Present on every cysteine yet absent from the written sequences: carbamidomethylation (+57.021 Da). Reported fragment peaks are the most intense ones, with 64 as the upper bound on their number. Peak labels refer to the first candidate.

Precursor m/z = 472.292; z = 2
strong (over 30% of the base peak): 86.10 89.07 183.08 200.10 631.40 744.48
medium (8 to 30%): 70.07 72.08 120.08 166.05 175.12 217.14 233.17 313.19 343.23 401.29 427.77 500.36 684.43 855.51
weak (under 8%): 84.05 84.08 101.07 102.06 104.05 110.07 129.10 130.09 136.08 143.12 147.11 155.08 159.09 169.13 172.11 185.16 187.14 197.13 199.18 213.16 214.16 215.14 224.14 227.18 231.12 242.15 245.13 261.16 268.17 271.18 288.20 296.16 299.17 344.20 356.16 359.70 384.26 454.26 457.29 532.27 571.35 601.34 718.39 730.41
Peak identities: imm(V) (72.08), imm(Q-NH3) (84.05), imm(L/I) (86.10), imm(Q) (101.07), imm(M) (104.05), a2 (172.11), y1 (175.12), b2-NH3 (183.08), int(VI-CO) (185.16), int(II-CO) (199.18), b2 (200.10), int(VI) (213.16), int(QL-CO) (214.16), int(LM-CO) (217.14), int(II) (227.18), int(MV) (231.12), int(QL) (242.15), int(LM) (245.13), y2-NH3 (271.18), y2 (288.20), b3-NH3 (296.16), b3 (313.19), int(LMV) (344.20), y3-NH3 (384.26), y3 (401.29), int(LMVI) (457.29), y4 (500.36), y5 (631.40), y6 (744.48), y7-NH3 (855.51)
Match: AQLMVIIR
Match probability: 0.99
Calculated monoisotopic mass: 942.5685 Da
Intensity explained: 69%
Cleavages seen: 6 of 7
Protein's organism: Photorhabdus laumondii

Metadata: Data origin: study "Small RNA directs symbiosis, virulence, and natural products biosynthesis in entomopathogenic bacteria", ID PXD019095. The analysed material came from Photorhabdus laumondii. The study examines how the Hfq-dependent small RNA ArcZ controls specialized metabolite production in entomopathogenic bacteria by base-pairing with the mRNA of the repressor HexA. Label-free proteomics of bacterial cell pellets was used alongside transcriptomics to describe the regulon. Proteins were cut into peptides with trypsin. Source instrument: Q Exactive.